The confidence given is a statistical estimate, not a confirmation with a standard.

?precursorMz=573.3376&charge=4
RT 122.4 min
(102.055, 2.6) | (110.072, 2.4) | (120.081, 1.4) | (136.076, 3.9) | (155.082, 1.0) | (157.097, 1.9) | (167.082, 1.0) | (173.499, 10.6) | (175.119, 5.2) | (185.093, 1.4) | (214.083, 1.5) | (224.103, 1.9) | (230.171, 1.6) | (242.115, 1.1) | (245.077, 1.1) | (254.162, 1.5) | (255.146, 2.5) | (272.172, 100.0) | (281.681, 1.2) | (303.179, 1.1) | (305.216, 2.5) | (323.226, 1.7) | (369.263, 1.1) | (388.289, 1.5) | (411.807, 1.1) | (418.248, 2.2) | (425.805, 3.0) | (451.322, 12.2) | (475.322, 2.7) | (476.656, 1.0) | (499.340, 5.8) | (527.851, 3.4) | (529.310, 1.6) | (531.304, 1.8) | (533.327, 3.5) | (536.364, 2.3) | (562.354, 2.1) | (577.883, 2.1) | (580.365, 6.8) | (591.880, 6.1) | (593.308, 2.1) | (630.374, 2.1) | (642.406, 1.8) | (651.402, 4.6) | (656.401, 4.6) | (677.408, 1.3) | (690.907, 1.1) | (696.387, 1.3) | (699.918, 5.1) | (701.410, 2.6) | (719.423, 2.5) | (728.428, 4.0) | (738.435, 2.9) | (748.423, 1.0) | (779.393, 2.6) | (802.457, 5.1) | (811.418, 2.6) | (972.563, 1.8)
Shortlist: {"(+304.21)-K(+304.21)LFGQESGPSAEK(+304.21)": "99%"}
Modified residues: a TMTpro tag on the N-terminus, a TMTpro tag on K1 and a TMTpro tag on K13; Molecular formula: C84[13C]21H171N19[15N]6O30; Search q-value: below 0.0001; Protein: FUN14 domain-containing protein 2 (Fundc2, Q9D6K8); Organism: Mus musculus; Neutral mass: 2289.321 Da; Order not shown by the fragments: none
Ion assignments: 451.322: y1+ | 580.365: y2+ | 651.402: y3+ | 738.435: y4+ | 418.248: y5++ | 369.263: b1++ | 425.805: b2++ | 499.340: b3++ | 527.851: b4++ | 591.880: b5++ | 656.401: b6++ | 699.918: b7++ | 728.428: b8++ | 562.354: y2-H2O+ | 281.681: y2-H2O++ | 690.907: b7-H2O++ | 719.423: b8-H2O++ | 224.103: int SGP-H2O | 242.115: int SGP | 102.055: immonium E | 120.081: immonium F | 305.216: whole tag

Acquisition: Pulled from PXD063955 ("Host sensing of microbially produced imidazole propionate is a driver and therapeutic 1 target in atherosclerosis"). Sample organism: Mus musculus. Protease used: trypsin. Tandem mass spectra were obtained on Orbitrap Fusion by means of HCD fragmentation.